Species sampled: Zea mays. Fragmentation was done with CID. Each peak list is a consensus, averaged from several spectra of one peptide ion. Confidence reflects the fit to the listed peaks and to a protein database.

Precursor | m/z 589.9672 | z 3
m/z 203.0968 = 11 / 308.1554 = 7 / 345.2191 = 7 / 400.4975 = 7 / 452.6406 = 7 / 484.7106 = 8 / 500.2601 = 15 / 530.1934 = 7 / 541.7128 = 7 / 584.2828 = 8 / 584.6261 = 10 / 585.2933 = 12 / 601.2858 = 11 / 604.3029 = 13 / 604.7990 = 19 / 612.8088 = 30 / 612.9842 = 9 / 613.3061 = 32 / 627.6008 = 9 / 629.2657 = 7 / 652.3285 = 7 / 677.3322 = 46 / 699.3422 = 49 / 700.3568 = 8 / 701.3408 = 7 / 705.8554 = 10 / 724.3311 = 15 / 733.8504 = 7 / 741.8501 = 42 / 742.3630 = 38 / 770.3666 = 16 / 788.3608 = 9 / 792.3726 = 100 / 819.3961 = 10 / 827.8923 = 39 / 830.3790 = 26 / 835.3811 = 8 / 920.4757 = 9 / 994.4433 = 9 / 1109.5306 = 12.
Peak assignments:
ion	m/z
y_5	601.2858
y_10 2+	612.8088
y_11 2+ +E	677.3322
y_12 2+ +E	741.8501
y_13 2+ +T	792.3726
y_14 2+ +A	827.8923
y_10-NH3 2+	604.3029
b_9-NH3	994.4433
b_14-H2O 2+	788.3608
y_10 2+ iso1	613.3061
y_12 2+ iso1	742.3630
Proposed peptides:
- LATEEPEQLRPEEAR | 99%
Formula: C74H122N22O28 | Bonds covered: 6 of 14